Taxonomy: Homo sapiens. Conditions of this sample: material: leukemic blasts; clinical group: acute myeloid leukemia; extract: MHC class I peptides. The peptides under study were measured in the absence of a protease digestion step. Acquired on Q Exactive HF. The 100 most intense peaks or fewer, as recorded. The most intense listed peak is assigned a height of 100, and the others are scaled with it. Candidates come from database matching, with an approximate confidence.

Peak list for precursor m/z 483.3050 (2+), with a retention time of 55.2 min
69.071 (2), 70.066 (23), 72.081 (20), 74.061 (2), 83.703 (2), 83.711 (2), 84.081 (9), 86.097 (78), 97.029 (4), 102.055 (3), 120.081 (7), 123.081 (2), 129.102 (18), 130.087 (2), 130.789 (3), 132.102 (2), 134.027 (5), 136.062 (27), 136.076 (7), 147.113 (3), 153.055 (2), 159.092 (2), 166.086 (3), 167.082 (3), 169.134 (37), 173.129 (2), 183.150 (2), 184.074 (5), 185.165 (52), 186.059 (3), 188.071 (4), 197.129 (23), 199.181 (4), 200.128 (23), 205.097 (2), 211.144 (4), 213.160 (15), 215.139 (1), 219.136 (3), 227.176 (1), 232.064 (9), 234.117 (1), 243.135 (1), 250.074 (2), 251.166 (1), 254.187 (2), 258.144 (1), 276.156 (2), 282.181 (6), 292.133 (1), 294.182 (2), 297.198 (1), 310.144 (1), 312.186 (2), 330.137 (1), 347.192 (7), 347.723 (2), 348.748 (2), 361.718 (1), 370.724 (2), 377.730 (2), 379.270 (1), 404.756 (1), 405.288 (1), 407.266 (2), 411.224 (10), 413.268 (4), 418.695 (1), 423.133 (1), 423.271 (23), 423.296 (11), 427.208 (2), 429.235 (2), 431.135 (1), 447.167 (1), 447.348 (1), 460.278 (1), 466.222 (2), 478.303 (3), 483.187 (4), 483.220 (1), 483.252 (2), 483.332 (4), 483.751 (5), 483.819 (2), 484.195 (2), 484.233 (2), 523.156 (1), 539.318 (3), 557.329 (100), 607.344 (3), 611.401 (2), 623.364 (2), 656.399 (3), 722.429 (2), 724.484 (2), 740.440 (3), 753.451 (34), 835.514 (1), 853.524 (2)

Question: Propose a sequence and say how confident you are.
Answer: IVPVPLAEK (99%)

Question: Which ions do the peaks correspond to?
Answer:
557.329  y5
86.097  L/I immonium
185.165  a2
169.134  int VP-CO
753.451  y7
197.129  int VP
70.066  P immonium
72.081  V immonium
129.102  y1-H2O
213.160  b2
411.224  int PLAE
84.081  K-NH3 immonium
347.192  y3
282.181  int PLA
211.144  int PL
539.318  y5-H2O
147.113  y1
656.399  y6
478.303  int PVPLA
607.344  int PVPLAE
102.055  E immonium
130.087  y1-NH3
294.182  int PVP
183.150  int PL-CO
276.156  y2
407.266  int PVPL
460.278  y4
258.144  y2-H2O

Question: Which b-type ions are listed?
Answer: b2.